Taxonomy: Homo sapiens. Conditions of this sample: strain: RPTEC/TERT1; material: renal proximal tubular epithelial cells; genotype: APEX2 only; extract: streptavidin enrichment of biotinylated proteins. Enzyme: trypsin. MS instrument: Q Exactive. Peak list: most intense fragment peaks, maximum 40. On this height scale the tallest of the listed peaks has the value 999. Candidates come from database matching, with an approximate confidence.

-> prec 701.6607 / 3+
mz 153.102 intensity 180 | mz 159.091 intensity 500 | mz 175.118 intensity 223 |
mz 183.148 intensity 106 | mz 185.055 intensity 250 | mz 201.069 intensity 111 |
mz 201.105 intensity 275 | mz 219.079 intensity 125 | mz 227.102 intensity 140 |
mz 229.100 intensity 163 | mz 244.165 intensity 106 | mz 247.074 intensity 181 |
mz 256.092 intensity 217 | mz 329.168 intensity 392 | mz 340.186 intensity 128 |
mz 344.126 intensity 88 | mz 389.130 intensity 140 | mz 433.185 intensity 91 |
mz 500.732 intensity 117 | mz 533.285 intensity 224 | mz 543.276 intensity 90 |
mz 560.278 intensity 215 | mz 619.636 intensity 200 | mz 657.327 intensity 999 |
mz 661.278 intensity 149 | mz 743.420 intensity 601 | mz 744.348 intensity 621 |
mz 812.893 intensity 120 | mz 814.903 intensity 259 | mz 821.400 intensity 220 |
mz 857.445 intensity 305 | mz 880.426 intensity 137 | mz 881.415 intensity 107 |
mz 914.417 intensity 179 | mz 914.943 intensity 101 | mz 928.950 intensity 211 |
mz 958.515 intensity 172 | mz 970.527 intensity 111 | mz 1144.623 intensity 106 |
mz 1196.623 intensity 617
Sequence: MDPMC[Carbamidomethyl]SGKPELLSPGQAER - very strong, 99%
Calculated monoisotopic mass: 2101.9595 Da; Backbone bonds with an ion: 9 of 18; Observed mass: 2101.960 Da; Residues the ladder does not order: M1-D2, C5-K8, P9-E10, L12-S13, G15-E18
Peak identities:
mz 153.102 intensity 180 "?" | mz 159.091 intensity 500 "?" | mz 175.118 intensity 223 "y1" |
mz 183.148 intensity 106 "?" | mz 185.055 intensity 250 "?" | mz 201.069 intensity 111 "?" |
mz 201.105 intensity 275 "int. PM-CO" | mz 219.079 intensity 125 "a2" | mz 227.102 intensity 140 "int. PE" |
mz 229.100 intensity 163 "int. PM" | mz 244.165 intensity 106 "?" | mz 247.074 intensity 181 "b2" |
mz 256.092 intensity 217 "?" | mz 329.168 intensity 392 "y6 2+" | mz 340.186 intensity 128 "int. PEL" |
mz 344.126 intensity 88 "b3" | mz 389.130 intensity 140 "int. PMC[Carbamidomethyl]" | mz 433.185 intensity 91 "int. C[Carbamidomethyl]SGK" |
mz 500.732 intensity 117 "?" | mz 533.285 intensity 224 "?" | mz 543.276 intensity 90 "?" |
mz 560.278 intensity 215 "y5" | mz 619.636 intensity 200 "y17 3+" | mz 657.327 intensity 999 "y6" |
mz 661.278 intensity 149 "int. PMC[Carbamidomethyl]SGK" | mz 743.420 intensity 601 "?" | mz 744.348 intensity 621 "?" |
mz 812.893 intensity 120 "?" | mz 814.903 intensity 259 "y15 2+" | mz 821.400 intensity 220 "?" |
mz 857.445 intensity 305 "y8" | mz 880.426 intensity 137 "y16 2+" | mz 881.415 intensity 107 "?" |
mz 914.417 intensity 179 "?" | mz 914.943 intensity 101 "?" | mz 928.950 intensity 211 "y17 2+" |
mz 958.515 intensity 172 "?" | mz 970.527 intensity 111 "y9" | mz 1144.623 intensity 106 "?" |
mz 1196.623 intensity 617 "y11"